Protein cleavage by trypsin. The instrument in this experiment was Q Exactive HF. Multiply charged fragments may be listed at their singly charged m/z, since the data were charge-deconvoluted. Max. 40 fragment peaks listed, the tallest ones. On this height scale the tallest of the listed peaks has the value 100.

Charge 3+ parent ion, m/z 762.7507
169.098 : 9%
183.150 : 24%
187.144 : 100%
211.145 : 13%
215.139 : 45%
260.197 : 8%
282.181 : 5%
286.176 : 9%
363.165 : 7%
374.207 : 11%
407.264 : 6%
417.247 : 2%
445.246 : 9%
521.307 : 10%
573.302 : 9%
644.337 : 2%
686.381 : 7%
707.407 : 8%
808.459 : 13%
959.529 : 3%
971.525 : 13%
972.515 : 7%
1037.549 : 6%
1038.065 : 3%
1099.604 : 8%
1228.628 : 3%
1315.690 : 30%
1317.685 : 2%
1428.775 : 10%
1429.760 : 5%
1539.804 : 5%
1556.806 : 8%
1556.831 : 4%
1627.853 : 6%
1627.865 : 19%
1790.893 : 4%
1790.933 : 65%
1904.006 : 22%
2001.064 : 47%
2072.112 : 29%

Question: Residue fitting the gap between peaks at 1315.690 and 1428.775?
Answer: That is a gap of 113.085, so it matches leucine or isoleucine (L/I) (residue mass 113.084).

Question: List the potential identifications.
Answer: TIAPIYAQLSEKYTSVNFLK - 99%

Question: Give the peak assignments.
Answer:
ion	m/z
y(2)	260.20
y(3)	407.26
y(4)	521.31
y(6)	707.41
y(7)	808.46
y(8)	971.53
y(9)	1099.60
y(11)	1315.69
y(12)	1428.78
y(13)	1556.83
y(14)	1627.87
y(15)	1790.93
y(16)	1904.01
y(17)	2001.06
y(18)	2072.11
b(2)	215.14
b(3)	286.18
y(13)-NH3	1539.80
a(2)	187.14
int AP	169.10
int PI-CO	183.15
int PI	211.15
int IAP	282.18
int YAQ	363.17
int PIY	374.21
int APIY	445.25
int PIYAQ	573.30

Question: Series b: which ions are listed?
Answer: b2 and b3.

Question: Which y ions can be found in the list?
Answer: y2, y3, y4, y6, y7, y8, y9, y11, y12, y13, y14, y15, y16, y17 and y18.

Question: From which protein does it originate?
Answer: Thioredoxin domain-containing protein (BJF96_g6890, A0A2J8CVA9), residues 49 to 68.

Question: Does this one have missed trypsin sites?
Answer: The number of missed sites is 1: after K12.